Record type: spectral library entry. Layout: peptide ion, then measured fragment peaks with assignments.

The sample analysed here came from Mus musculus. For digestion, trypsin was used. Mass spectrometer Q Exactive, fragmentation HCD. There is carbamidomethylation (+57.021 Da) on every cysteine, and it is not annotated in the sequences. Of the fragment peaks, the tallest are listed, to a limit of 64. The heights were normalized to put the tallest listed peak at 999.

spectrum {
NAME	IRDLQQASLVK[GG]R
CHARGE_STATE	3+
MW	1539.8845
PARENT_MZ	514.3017
110.071 / 37
120.081 / 178
129.066 / 65
129.103 / 67
136.076 / 87
173.129 / 104 "internal SL-CO"
175.119 / 219 "y1+"
201.123 / 82 "internal SL"
233.165 / 128
235.657 / 69
240.098 / 51
253.166 / 39 "b2-NH3+"
258.168 / 96
258.666 / 49 "y3++"
261.158 / 38
299.687 / 106
313.684 / 342 "b5++"
315.207 / 42 "y4++"
322.197 / 132
355.200 / 38
358.724 / 33 "y5++"
363.718 / 33
369.199 / 166 "b6-NH3++"
377.714 / 172 "b6++"
382.209 / 52
385.219 / 103 "b3+"
390.723 / 52
400.231 / 54 "y2-NH3+"
404.226 / 35 "b7-H2O++"
404.723 / 40 "b7-NH3++"
413.233 / 83 "b7++"
417.257 / 273 "y2+"
447.740 / 49 "b8-H2O++"
449.268 / 57 "y7-H2O++"
449.763 / 42 "y7-NH3++"
470.308 / 33 "a4+"
470.788 / 57
496.255 / 38
498.303 / 211 "b4+"
505.302 / 32
516.326 / 609 "y3+"
581.321 / 32
598.370 / 49 "a5+"
624.310 / 40
626.362 / 601 "b5+"
629.410 / 407 "y4+"
643.390 / 44
695.348 / 47
697.406 / 46
713.925 / 47
716.441 / 999 "y5+"
726.425 / 62 "a6+"
737.394 / 35 "b6-NH3+"
754.420 / 271 "b6+"
766.385 / 99
767.388 / 171
787.479 / 390 "y6+"
797.466 / 64 "a7+"
825.460 / 101 "b7+"
878.435 / 32
894.481 / 80 "b8-H2O+"
898.517 / 62 "y7-NH3+"
912.486 / 85 "b8+"
915.536 / 107 "y7+"
}
How sure: almost certain

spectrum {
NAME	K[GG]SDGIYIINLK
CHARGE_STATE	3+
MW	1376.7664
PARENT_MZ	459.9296
101.071 / 53
102.055 / 28
104.053 / 52
110.072 / 457
115.050 / 24
115.087 / 25
118.086 / 32
119.049 / 49
120.081 / 370
129.102 / 258 "y1-H2O+"
130.065 / 214
130.086 / 66 "y1-NH3+"
136.076 / 999 "Imm-Y"
141.102 / 109
143.118 / 61
147.113 / 109 "y1+"
159.091 / 110
166.061 / 25
166.086 / 53
175.119 / 146
183.112 / 25
187.144 / 31
199.180 / 58 "internal II-CO"
200.139 / 79 "internal IN-CO"
215.139 / 27
219.133 / 26
221.128 / 102
227.174 / 32 "internal II"
228.134 / 151 "internal IN"
233.164 / 89
246.127 / 50
249.124 / 25
249.160 / 241 "internal IY-CO"
260.197 / 112 "y2+"
261.158 / 24
277.155 / 91 "internal IY"
282.164 / 26
284.170 / 27
285.155 / 28
288.202 / 72
294.160 / 24
324.143 / 111
341.218 / 123 "internal IIN"
357.214 / 63 "y3-NH3+"
372.188 / 25
374.240 / 200 "y3+"
472.323 / 69
484.213 / 61 "b4-H2O+"
487.324 / 488 "y4+"
502.225 / 234 "b4+"
504.283 / 78 "internal YIIN"
569.305 / 47
587.311 / 79 "a5+"
597.297 / 101 "b5-H2O+"
600.407 / 346 "y5+"
615.310 / 242 "b5+"
658.410 / 136
690.884 / 31
691.379 / 55
700.386 / 25
713.460 / 65
731.659 / 26
763.473 / 251 "y6+"
778.373 / 118 "b6+"
}
How sure: almost certain